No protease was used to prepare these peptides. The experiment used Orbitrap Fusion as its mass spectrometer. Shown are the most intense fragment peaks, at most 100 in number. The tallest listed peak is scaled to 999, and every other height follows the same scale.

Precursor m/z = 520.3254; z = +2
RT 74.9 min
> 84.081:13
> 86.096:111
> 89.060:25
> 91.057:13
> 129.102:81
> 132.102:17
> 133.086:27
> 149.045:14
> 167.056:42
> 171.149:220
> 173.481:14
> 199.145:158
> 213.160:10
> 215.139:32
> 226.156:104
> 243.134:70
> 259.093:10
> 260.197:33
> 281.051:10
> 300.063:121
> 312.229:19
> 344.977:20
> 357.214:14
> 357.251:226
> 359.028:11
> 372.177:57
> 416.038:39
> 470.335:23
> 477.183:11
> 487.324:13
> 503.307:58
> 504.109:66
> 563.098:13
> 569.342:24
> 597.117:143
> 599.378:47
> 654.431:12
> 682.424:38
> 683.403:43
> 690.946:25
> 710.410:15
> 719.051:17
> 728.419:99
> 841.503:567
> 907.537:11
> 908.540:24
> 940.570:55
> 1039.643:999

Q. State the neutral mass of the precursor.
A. Neutral mass = 2 × (m/z − 1.00728) = 1038.636 Da.

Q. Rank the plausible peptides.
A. VVLEEIPKL
How sure: 99%

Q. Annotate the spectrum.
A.
precursor 1039.643
y7 841.503
y3 357.251
a2 171.149
b2 199.145
imm. L/I 86.096
int(PK) 226.156
y6 728.419
int(LE) 243.134
int(LEE) 372.177
y8 940.570
y5 599.378
b6 683.403
y2 260.197
int(LE-CO) 215.139
b8 908.540
y4 470.335
b3 312.229
y1 132.102
y6-H2O 710.410
imm. K-NH3 84.081
int(EE) 259.093
int(VL) 213.160
Looks chimeric with: VVDVRIPQL, 2+, precursor 519.82. Ions: y3 357.214, b5 569.342, b6 682.424, b8 907.537